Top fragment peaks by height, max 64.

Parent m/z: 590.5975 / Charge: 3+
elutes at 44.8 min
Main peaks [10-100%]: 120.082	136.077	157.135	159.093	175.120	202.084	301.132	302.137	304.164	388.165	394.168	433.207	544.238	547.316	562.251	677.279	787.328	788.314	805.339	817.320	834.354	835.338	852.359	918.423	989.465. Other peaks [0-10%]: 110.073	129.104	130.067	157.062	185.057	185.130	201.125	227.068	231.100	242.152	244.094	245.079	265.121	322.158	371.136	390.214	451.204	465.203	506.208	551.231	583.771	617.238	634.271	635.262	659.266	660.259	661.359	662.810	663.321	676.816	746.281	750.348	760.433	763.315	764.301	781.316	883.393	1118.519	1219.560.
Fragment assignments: 175.120 = y1 | 304.164 = y2 | 433.207 = y3 | 562.251 = y4 | 677.279 = y5 | 805.339 = y6 | 918.423 = y7 | 989.465 = y8 | 1219.560 = y10 | 202.084 = b2 | 388.165 = b3 | 551.231 = b4 | 781.316 = b6 | 852.359 = b7 | 544.238 = y4-H2O | 659.266 = y5-H2O | 660.259 = y5-NH3 | 787.328 = y6-H2O | 788.314 = y6-NH3 | 394.168 = y6-H2O++ | 451.204 = y7-NH3++ | 185.057 = b2-NH3 | 371.136 = b3-NH3 | 634.271 = b5-H2O | 763.315 = b6-H2O | 764.301 = b6-NH3 | 834.354 = b7-H2O | 835.338 = b7-NH3 | 157.135 = internal AL-CO | 185.130 = internal AL | 227.068 = internal DE-H2O | 231.100 = internal TE | 242.152 = internal LQ | 244.094 = internal QD | 245.079 = internal DE | 265.121 = internal YT | 301.132 = internal NW | 302.137 = internal TEA | 465.203 = internal YTEA | 136.077 = Y immonium | 159.093 = W immonium
Best match: SNWYTEALQDEEER [0.99]
Formula: C75H108N20O30 | Monoisotopic mass: 1768.7540 Da | Error: +9.4 ppm | From protein: Melanoma-associated antigen B10 (MAGEB10, Q96LZ2) | Organism: Homo sapiens | Observed mass: 1768.771 Da | Order not fixed by the main ion series: S1-N2, T5-E6

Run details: The sample was obtained from Homo sapiens. Fragmentation: HCD.